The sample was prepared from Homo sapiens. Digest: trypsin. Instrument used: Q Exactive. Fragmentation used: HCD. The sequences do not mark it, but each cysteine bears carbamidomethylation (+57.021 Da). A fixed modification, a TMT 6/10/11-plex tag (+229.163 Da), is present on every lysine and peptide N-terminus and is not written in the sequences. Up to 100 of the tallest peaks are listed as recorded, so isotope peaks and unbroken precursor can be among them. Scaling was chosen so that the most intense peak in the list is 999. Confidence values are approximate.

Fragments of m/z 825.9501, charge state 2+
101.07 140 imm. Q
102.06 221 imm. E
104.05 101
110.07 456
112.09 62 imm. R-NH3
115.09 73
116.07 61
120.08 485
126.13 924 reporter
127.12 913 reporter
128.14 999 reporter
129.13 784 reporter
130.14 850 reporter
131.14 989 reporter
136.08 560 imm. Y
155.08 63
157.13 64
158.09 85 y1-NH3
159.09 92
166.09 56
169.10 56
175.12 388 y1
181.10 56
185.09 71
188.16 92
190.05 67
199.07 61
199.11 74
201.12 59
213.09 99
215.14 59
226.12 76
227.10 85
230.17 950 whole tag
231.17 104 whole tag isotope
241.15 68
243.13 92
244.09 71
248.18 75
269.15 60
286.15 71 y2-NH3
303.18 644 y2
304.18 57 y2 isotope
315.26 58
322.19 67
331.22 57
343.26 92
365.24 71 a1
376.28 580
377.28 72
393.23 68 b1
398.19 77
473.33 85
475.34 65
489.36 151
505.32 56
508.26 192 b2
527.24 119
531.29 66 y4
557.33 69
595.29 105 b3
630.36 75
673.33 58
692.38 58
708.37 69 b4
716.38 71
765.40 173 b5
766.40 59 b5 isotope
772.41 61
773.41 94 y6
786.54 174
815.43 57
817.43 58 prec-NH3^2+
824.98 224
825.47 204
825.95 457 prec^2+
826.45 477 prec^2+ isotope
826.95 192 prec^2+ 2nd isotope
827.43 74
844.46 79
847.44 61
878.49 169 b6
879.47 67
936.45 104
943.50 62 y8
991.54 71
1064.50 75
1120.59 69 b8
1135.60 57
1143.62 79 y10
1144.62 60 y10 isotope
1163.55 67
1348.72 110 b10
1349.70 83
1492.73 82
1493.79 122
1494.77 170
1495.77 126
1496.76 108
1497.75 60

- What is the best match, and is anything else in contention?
    YDSLGLLELDQR [99%]

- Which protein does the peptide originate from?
  RAC-beta serine/threonine-protein kinase (AKT2, P31751), residues 456 to 467.

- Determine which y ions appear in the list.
  y1, y2, y4, y6, y8 and y10.